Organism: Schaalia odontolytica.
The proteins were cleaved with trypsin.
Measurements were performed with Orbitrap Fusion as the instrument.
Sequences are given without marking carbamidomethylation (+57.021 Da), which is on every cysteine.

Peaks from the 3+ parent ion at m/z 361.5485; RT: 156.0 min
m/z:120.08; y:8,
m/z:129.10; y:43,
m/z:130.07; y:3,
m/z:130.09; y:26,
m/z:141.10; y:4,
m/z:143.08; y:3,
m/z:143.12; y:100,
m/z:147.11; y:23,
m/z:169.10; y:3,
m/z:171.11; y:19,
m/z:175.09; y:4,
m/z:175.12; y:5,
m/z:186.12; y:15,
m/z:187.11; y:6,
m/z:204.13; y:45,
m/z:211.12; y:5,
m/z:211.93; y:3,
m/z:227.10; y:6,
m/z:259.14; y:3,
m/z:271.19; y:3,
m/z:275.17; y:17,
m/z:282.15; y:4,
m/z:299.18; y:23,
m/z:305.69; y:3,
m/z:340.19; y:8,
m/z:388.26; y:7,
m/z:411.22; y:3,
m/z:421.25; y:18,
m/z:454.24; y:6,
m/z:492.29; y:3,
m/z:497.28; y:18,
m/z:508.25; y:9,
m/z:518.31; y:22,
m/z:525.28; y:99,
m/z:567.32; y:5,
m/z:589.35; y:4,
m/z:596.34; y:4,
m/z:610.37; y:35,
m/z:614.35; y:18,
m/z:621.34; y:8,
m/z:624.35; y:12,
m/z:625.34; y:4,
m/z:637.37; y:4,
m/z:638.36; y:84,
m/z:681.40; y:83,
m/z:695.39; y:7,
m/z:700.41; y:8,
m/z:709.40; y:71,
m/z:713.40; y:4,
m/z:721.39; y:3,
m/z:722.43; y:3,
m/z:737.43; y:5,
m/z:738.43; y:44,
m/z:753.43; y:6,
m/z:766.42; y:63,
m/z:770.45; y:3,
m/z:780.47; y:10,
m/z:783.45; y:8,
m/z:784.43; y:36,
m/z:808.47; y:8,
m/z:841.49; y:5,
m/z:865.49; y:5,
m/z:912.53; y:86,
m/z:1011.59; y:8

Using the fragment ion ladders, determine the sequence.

Precursor m/z = 361.5485, charge = 3+, neutral mass = 1081.624 Da.

Starting from water plus a proton (19.018), the y series reads from the C-terminus:
y1 147.11: +128.09 = K
y2 204.13: +57.02 = G
y3 275.17: +71.04 = A
y4 388.26: +113.09 = L/I
y6 614.35: +226.09 = tentatively E + P, order unknown
y7 770.45: +156.10 = R
y8 841.49: +71.04 = A
y9 912.53: +71.04 = A
y10 1011.59: +99.06 = V
How far from the last y ion to MH+? 71.04 = A

b ladder, starting at 1.007 for a proton, read from the N-terminus:
b2 171.11: +170.10 = tentatively A + V, or G + L/I, order unknown
b? 695.39: +524.28 = residues left unassigned
b? 808.47: +113.08 = L/I
Gap from the last b ion to MH+ - H2O: 256.15 = tentatively K + Q, order unknown

Together the steps give AVAAR[gap 226.09]LAGK, with each open stretch written as its mass. L is written for L/I.

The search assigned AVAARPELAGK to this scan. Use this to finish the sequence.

The gap of 226.09 is PE, calculated 226.095.
Calculated mass 1081.624 Da; observed 1081.624 Da.

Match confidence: confident, 99%
Peak labels: 147.11: y1, 204.13: y2, 275.17: y3, 388.26: y4, 614.35: y6, 770.45: y7, 841.49: y8, 421.25: y8^2, 912.53: y9, 1011.59: y10, 171.11: b2, 695.39: b7, 808.47: b8, 129.10: y1-H2O, 130.09: y1-NH3, 186.12: y2-H2O, 187.11: y2-NH3, 596.34: y6-H2O, 753.43: y7-NH3, 143.12: a2, 780.47: a8, 299.18: internal AAR, 340.19: internal PEL, 411.22: internal PELA, 454.24: internal ARPE